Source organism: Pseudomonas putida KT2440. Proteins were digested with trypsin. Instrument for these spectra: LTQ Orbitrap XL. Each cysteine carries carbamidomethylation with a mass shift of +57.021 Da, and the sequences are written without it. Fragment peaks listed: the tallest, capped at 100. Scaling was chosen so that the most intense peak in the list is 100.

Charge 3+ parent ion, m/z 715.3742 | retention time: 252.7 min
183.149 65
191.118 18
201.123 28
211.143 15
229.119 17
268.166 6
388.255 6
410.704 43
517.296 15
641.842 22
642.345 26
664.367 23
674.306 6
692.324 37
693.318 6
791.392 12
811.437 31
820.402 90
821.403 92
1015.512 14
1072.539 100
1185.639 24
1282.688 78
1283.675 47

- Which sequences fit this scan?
  VETFSQVAPLGGFFFEGALK, almost certain

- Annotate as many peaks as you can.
  1072.539 y10, 1282.688 y12, 183.149 internal PL-CO, 692.324 b6, 811.437 y7, 201.123 a2, 642.345 y12++ 13C, 1185.639 y11, 664.367 y6, 641.842 y12++, 229.119 b2, 517.296 y5, 211.143 internal PL, 1015.512 y9, 791.392 b7, 388.255 y4, 674.306 b6-H2O, 268.166 internal VAP

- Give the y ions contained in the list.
  y4, y5, y6, y7, y9, y10, y11 and y12.

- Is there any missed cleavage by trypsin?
  No, none.

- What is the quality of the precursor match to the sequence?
  Calc. m/z 715.3736, error +0.8 ppm.